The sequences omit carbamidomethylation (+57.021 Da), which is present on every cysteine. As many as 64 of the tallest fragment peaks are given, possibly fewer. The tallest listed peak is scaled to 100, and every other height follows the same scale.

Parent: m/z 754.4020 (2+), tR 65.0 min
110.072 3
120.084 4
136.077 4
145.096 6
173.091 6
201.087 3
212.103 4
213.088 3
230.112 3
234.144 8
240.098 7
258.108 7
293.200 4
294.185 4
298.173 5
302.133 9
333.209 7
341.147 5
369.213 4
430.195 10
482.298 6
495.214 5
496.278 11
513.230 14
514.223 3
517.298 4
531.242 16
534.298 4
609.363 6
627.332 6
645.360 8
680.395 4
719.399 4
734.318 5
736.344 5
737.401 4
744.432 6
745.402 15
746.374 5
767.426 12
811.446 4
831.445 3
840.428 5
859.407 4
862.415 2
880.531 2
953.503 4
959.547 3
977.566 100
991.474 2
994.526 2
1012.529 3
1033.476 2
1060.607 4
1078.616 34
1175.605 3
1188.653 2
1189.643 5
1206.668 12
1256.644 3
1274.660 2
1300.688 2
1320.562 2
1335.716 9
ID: TAEQTPLSALYVSK (prob. 0.99)
Mods: none | Formula: C67H110N16O23 | Measured neutral mass: 1506.789 Da
Labelled peaks: y_2 234.144, y_3 333.209, y_4 496.278, y_5 609.363, y_6 680.395, y_7 767.426, y_9 977.566, y_10 1078.616, y_11 1206.668, y_12 1335.716, b_2 173.091, b_3 302.133, b_4 430.195, b_5 531.242, b_10 1012.529, b_11 1175.605, b_12 1274.660, y_9-H2O 959.547, y_10-H2O 1060.607, y_11-H2O 1188.653, y_11-NH3 1189.643, b_5-H2O 513.230, b_5-NH3 514.223, b_10-H2O 994.526, b_12-H2O 1256.644, a_2 145.096, precursor-H2O++ 745.402, int(AE) 201.087, int(QT-H2O) 212.103, int(QT) 230.112, int(EQ-H2O) 240.098, int(EQ) 258.108, int(PLSA) 369.213, int(PLSAL) 482.298, int(PLSALY) 645.360, Y immonium 136.077

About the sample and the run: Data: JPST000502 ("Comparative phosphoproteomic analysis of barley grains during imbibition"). The proteins had been digested by trypsin. The experiment used TripleTOF 5600 as its mass spectrometer.